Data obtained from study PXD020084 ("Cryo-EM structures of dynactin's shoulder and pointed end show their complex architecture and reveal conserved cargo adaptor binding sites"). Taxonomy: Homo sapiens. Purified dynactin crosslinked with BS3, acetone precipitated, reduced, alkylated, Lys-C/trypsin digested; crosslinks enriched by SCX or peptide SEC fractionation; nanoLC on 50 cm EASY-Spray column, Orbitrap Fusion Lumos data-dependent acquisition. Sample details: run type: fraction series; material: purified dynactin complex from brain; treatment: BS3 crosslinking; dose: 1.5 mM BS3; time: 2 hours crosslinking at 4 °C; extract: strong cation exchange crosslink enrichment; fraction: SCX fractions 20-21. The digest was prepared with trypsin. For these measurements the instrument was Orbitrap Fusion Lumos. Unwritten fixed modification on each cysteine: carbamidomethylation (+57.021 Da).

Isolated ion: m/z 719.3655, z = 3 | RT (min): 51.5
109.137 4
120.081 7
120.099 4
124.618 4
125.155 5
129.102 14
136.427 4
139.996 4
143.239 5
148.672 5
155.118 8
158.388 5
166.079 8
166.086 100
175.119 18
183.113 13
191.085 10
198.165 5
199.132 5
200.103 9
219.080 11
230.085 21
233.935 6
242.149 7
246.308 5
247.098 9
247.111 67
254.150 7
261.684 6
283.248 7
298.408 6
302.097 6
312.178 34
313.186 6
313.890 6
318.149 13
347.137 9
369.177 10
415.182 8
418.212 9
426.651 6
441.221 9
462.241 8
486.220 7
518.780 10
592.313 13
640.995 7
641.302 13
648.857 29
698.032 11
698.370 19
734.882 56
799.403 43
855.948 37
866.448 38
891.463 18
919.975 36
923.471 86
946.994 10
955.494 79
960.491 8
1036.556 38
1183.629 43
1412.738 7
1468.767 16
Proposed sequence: VM(ox)AGALEGDLFIGPKAEEHR
ID confidence: low
Could also be: VM(ox)AGALEGDIFIGPKAEEHR - low
Mass alone cannot separate the I and L versions.
Ion assignments (top candidate): y8 923.471, y18^2 955.494, b2 247.111, y13^2 734.882, y10 1183.629, y14^2 799.403, y7 866.448, y9 1036.556, y15^2 855.948, y17^2 919.975, y2 312.178, y11^2 648.857, prec-CH4SO^3+i 698.370, y16^2 891.463, y1 175.119, y13 1468.767, b2-CH4SO 183.113, y5 641.302, b3 318.149, y10^2 592.313, prec-CH4SO^3 698.032, internal M(ox)A 219.080, y9^2 518.780, internal M(ox)A-CO 191.085, internal M(ox)AGA 347.137, y3 441.221, internal AGA 200.103, internal LEGD 415.182, y8^2 462.241, imm. F 120.081, internal GAL 242.149, b3-CH4SO 254.150, internal AGAL 313.186, internal EGD 302.097